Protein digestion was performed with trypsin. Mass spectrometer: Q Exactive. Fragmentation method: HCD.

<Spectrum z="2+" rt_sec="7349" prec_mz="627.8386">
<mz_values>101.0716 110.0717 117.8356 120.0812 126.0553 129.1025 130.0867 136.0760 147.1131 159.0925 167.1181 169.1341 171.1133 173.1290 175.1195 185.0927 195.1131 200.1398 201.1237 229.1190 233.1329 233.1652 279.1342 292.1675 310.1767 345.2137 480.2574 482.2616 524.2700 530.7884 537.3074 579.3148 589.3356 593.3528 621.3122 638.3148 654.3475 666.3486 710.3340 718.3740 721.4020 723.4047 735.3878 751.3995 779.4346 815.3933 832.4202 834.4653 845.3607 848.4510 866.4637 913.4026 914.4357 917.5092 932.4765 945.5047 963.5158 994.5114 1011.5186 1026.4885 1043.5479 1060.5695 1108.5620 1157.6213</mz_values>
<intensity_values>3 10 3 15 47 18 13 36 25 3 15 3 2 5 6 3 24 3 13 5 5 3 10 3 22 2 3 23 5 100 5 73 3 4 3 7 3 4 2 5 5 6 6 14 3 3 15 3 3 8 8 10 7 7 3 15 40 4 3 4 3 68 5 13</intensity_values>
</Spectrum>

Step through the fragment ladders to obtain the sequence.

Precursor at m/z 627.8386 and 2+, hence neutral mass 1253.663 Da.

y series from the C-terminal end, starting value H2O + H+ (19.018):
y1 147.1131: +128.0953 = K
y2 310.1767: +163.0636 = Y
y4 537.3074: +227.1307 = a gap that fits A + R, or L/I + N, or Q + V (order open)
y5 666.3486: +129.0412 = E
y6 779.4346: +113.0860 = L/I
y7 866.4637: +87.0291 = S
y8 963.5158: +97.0521 = P
y9 1060.5695: +97.0537 = P
y10 1157.6213: +97.0518 = P
From: last y ion; to: whole peptide (MH+); difference: 97.05 = P

In the b series, reading runs from the N-terminus and begins at a proton (1.007):
b2 195.1131: +194.1058 = tentatively P + P
b3 292.1675: +97.0544 = P
b ion 589.3356: +297.1681 = a gap (residues unknown)
b ion 718.3740: +129.0384 = E
b ion 832.4202: +114.0462 = N
b ion 945.5047: +113.0845 = L/I
b ion 1108.5620: +163.0573 = Y
Delta mass, final b ion to full peptide (MH+ minus water): 128.10 = K

The spectrum is assigned to PPPPSLENIYK, calculated mass 1253.666 Da. These steps cannot tell L from I.

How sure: confident, 99%
Annotation: {"y(1)": 147.1131, "y(2)": 310.1767, "y(4)": 537.3074, "y(5)": 666.3486, "y(6)": 779.4346, "y(7)": 866.4637, "y(8)": 963.5158, "y(8)^2": 482.2616, "y(9)": 1060.5695, "y(9)^2": 530.7884, "y(10)": 1157.6213, "y(10)^2": 579.3148, "b(2)": 195.1131, "b(3)": 292.1675, "b(6)": 589.3356, "b(7)": 718.3740, "b(8)": 832.4202, "b(9)": 945.5047, "b(10)": 1108.5620, "y(1)-18": 129.1025, "y(1)-17": 130.0867, "y(7)-18": 848.4510, "y(9)-17": 1043.5479, "b(8)-17": 815.3933, "a(2)": 167.1181, "a(9)": 917.5092, "int SL-28": 173.1290, "int PS": 185.0927, "int SL": 201.1237, "int PPSLE": 524.2700, "int PPSLEN": 638.3148, "int PSLENI": 654.3475, "immonium Y": 136.0760}